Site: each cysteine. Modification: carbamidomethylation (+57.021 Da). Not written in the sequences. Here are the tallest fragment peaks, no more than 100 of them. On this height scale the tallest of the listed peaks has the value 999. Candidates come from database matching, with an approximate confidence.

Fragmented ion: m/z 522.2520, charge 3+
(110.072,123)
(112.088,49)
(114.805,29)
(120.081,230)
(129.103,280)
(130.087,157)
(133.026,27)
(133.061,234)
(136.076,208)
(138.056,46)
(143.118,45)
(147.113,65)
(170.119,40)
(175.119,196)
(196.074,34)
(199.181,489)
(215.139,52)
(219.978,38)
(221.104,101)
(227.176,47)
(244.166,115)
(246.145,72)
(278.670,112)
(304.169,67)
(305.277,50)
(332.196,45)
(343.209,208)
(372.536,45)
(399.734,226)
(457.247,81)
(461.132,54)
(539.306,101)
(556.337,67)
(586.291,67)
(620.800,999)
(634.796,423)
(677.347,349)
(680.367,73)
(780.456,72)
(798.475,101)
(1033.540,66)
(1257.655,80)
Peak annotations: 175.119 y1 +R | 343.209 y3 +PA | 556.337 y5 +GR | 278.670 y5 2+ | 399.734 y7 2+ +LE | 457.247 y8 2+ +D | 586.291 y10 2+ +EE | 227.176 b2 +LI | 539.306 y5-NH3 | 780.456 y7-H2O | 620.800 y11-H3PO4 2+ | 677.347 y12-H3PO4 2+ | 199.181 a2 | 112.088 Imm-R-NH3
Proposed peptide: LIS(+79.97)EEDLEGRPAR (99%)
Mass error: +3.0 ppm
Intensity explained: 51%
Observed mass: 1563.734 Da
Residues whose order the peaks leave open: L7-E8, G9-R10, P11-A12

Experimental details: In terms of species, the sample is from Homo sapiens. The instrument was Q Exactive.